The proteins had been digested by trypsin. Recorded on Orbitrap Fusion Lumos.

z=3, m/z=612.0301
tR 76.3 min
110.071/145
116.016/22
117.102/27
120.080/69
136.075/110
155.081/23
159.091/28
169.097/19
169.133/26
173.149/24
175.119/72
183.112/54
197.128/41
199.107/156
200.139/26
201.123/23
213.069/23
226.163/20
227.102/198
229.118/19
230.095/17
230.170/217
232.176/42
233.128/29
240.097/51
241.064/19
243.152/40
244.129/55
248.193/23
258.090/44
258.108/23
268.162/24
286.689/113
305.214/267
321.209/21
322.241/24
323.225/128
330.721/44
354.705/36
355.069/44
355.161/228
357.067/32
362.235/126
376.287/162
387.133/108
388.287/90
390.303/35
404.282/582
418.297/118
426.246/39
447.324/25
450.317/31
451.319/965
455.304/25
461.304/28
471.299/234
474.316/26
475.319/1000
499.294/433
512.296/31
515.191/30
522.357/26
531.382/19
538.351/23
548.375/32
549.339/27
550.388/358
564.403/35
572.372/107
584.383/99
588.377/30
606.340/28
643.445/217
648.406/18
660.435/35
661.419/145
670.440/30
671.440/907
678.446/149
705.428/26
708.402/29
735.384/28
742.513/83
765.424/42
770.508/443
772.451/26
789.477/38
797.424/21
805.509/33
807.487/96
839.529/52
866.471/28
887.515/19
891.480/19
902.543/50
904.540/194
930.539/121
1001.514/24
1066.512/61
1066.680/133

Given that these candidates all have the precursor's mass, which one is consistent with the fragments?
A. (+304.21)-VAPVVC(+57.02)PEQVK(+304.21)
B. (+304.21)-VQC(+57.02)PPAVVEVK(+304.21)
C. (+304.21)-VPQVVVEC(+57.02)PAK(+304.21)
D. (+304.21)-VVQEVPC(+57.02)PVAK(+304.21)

(+304.21)-VAPVVC(+57.02)PEQVK(+304.21) (A). For the b and y ions, the match counts are 12 for A, 4 for B, 4 for C and 4 for D.

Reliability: 0.99
Annotated peaks: 169.097 [internal AP], 169.133 [internal PV-28], 197.128 [internal PV], 199.107 [internal PE-28], 226.163 [y1^2], 227.102 [internal PE], 230.095 [internal C(+57.02)P-28], 240.097 [internal EQ-18], 258.090 [internal C(+57.02)P], 258.108 [internal EQ], 305.214 [whole tag], 355.161 [internal PEQ], 376.287 [a1], 387.133 [internal C(+57.02)PE], 404.282 [b1], 447.324 [a2], 451.319 [y1], 475.319 [b2], 515.191 [internal C(+57.02)PEQ], 550.388 [y2], 572.372 [b3], 643.445 [a4], 660.435 [y3-18], 661.419 [y3-17], 671.440 [b4], 678.446 [y3], 742.513 [a5], 770.508 [b5], 789.477 [y4-18], 807.487 [y4], 887.515 [y5-17], 902.543 [a6], 904.540 [y5], 930.539 [b6]